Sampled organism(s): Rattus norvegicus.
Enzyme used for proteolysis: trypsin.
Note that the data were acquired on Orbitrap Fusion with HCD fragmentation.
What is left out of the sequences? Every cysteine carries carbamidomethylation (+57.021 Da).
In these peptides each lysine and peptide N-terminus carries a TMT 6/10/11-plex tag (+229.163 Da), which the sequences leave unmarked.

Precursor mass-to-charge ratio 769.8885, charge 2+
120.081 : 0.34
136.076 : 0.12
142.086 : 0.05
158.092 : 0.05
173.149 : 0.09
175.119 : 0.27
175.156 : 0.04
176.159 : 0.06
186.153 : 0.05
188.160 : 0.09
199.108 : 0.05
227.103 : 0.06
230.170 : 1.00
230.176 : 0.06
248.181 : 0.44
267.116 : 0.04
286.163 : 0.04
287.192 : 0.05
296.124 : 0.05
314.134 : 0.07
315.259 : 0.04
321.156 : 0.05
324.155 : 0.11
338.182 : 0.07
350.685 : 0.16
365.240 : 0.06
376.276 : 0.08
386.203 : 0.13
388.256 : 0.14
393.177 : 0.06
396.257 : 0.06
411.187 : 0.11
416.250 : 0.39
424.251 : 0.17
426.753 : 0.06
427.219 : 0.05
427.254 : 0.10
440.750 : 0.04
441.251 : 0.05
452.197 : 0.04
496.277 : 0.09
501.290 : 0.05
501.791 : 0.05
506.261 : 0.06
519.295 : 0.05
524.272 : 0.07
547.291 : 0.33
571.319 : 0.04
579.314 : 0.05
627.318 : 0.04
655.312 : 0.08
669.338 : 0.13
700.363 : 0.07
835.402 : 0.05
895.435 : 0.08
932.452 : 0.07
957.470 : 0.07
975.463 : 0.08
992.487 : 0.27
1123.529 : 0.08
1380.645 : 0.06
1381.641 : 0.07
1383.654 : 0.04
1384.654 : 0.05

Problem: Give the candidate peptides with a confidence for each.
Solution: WMPPESIMYR (high)

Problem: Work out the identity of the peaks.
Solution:
immonium Y: 136.076
y1-NH3: 158.092
y1: 175.119
intact tag: 230.170
internal PES-H2O: 296.124
internal PES: 314.134
y2-NH3: 321.156
internal PPE: 324.155
y2: 338.182
a1: 388.256
internal PPES: 411.187
b1: 416.250
internal PESI: 427.219
y3-NH3: 452.197
a2: 519.295
internal PPESI: 524.272
b2: 547.291
internal PPESIM: 655.312
y5: 669.338
y7: 895.435
b6: 957.470
y8-NH3: 975.463
y8: 992.487
y9: 1123.529

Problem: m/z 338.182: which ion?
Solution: The identity of the m/z 338.182 peak is y2: the last 2 residues (YR), charge 1+.

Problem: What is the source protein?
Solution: BDNF/NT-3 growth factors receptor (Ntrk2, Q63604), residues 718 to 727; number of other genes with the same peptide: 1.

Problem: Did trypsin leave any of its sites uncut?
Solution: None were missed.

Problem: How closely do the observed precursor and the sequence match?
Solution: Computed m/z 769.8885, giving 0.0 ppm error.